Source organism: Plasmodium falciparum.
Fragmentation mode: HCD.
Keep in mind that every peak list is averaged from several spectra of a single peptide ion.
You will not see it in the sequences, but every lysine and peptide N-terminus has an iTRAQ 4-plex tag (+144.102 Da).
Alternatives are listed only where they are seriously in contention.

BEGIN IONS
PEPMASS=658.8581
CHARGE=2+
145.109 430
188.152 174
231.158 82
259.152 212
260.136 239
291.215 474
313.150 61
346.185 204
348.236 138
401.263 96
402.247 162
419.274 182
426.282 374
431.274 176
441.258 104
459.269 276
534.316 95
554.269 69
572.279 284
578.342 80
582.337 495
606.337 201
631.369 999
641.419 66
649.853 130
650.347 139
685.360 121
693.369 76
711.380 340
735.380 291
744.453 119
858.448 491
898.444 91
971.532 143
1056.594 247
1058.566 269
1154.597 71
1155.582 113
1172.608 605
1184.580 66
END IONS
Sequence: NSLFEYQK
Confidence in the match: secure
PTMs: only the fixed ones | Chemical formula: C55[13C]6H93N13[15N]2O17 | Calculated mass: 1315.7016 Da | Bonds covered: 7 of 7 | Stretches of unproven order: none
Ion assignments: tag ion at 145.109 | a1 at 231.158 | b1 at 259.152 | y1 at 291.215 | b2 at 346.185 | y2-H2O at 401.263 | y2-NH3 at 402.247 | y2 at 419.274 | a3 at 431.274 | b3-H2O at 441.258 | b3 at 459.269 | a4 at 578.342 | y3 at 582.337 | b4 at 606.337 | p-H2O²⁺ at 649.853 | p-NH3²⁺ at 650.347 | y4-H2O at 693.369 | y4 at 711.380 | b5 at 735.380 | y5 at 858.448 | b6 at 898.444 | y6 at 971.532 | y7 at 1058.566